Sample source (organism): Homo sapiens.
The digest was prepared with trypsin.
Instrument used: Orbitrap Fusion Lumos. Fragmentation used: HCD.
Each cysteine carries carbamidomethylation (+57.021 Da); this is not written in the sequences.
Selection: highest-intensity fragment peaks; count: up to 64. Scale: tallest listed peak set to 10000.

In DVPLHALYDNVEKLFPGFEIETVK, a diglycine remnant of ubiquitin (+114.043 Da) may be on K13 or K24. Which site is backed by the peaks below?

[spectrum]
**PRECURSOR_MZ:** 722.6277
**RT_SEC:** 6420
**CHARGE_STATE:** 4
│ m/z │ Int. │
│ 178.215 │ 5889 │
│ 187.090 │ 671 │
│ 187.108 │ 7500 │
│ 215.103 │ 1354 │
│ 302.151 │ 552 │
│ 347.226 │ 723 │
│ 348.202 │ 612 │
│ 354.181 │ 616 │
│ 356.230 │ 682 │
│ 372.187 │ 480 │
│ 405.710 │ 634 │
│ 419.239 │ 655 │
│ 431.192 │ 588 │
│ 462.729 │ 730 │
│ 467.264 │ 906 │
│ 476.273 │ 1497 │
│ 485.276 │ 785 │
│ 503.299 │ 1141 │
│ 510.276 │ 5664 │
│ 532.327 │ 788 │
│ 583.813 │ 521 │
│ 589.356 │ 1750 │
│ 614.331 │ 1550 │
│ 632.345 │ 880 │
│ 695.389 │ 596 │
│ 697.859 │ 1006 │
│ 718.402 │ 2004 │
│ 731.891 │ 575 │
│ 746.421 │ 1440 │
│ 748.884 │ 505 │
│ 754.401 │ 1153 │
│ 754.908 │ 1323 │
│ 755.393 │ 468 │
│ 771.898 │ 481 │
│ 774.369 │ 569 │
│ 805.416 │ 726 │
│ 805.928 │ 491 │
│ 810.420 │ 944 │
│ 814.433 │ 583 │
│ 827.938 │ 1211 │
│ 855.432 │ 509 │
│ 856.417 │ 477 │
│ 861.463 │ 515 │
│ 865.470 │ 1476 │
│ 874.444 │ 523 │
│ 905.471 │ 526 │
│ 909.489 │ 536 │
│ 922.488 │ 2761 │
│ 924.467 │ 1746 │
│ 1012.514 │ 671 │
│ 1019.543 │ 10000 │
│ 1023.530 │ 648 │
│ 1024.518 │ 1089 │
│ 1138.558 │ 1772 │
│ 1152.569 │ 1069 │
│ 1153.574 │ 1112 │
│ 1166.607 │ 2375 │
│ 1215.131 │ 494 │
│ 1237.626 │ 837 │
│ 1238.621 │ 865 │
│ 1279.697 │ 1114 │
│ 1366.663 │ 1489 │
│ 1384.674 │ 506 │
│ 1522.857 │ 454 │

The evidence from y9++ at 510.276, y8 at 922.488 and y10 at 1166.607 fits K13 and not K24. The site of modification is K13; the peptide is DVPLHALYDNVEK(+114.04)LFPGFEIETVK.

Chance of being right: 99%
Peak annotations: {"y9": 1019.543, "a2": 187.108, "y9++": 510.276, "y8": 922.488, "y10": 1166.607, "y6": 718.402, "b10": 1138.558, "y5": 589.356, "y4": 476.273, "b12": 1366.663, "y7": 865.470, "b7": 746.421, "b2": 215.103, "K(+114.04)LF internal": 503.299, "y11": 1279.697, "b9": 1024.518, "EK(+114.04)L-H2O internal": 467.264, "EK(+114.04)LF internal": 632.345, "b11 M+1": 1238.621, "b11": 1237.626, "PLHAL internal": 532.327, "EK(+114.04)L internal": 485.276, "y3": 347.226, "K(+114.04)L internal": 356.230, "PLHA internal": 419.239, "EK(+114.04)-H2O internal": 354.181, "PLH internal": 348.202, "PLHALY internal": 695.389, "PGFE internal": 431.192, "FPG internal": 302.151, "b8": 909.489, "y8-NH3": 905.471, "y10++": 583.813, "b14++": 861.463, "EK(+114.04) internal": 372.187}